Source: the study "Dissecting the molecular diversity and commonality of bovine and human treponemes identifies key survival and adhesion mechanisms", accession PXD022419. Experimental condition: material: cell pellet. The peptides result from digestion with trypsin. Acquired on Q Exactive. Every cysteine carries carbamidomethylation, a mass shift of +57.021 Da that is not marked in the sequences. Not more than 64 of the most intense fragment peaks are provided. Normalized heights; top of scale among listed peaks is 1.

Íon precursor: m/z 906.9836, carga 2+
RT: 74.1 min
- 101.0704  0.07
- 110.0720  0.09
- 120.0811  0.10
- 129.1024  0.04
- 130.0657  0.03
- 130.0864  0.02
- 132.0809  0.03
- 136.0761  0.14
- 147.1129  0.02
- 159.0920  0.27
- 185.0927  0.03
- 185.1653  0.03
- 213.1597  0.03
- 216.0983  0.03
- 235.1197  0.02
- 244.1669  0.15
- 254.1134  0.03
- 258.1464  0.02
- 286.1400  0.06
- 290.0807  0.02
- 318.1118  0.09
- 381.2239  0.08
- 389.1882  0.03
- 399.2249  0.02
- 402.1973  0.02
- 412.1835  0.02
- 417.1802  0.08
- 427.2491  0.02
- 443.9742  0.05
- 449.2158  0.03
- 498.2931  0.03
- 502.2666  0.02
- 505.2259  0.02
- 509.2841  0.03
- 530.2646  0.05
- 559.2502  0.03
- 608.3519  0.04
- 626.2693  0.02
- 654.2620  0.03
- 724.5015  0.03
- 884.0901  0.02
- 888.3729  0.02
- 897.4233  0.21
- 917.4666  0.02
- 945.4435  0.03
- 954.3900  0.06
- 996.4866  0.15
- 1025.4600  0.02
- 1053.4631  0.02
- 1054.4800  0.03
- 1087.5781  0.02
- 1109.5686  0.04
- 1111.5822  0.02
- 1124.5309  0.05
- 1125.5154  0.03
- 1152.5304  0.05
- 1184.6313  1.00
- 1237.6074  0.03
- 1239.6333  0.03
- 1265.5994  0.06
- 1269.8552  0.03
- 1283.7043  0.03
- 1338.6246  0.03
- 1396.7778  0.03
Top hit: AMDVLVPGLGEIIGGSER
Confidence in the match: 90%
Alternative assignments: none in contention
Elemental formula: C78H133N21O26S
Precursor error: +4.1 ppm
Bonds covered: 6 of 17
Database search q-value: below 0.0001
From protein: Asparagine--tRNA ligase (asnS, A0AA87TEW4)
Peak annotations: 917.4666 is y9, 1087.5781 is y11, 1184.6313 is y12, 1283.7043 is y13, 1396.7778 is y14, 318.1118 is b3, 417.1802 is b4, 530.2646 is b5, 389.1882 is a4, 502.2666 is a5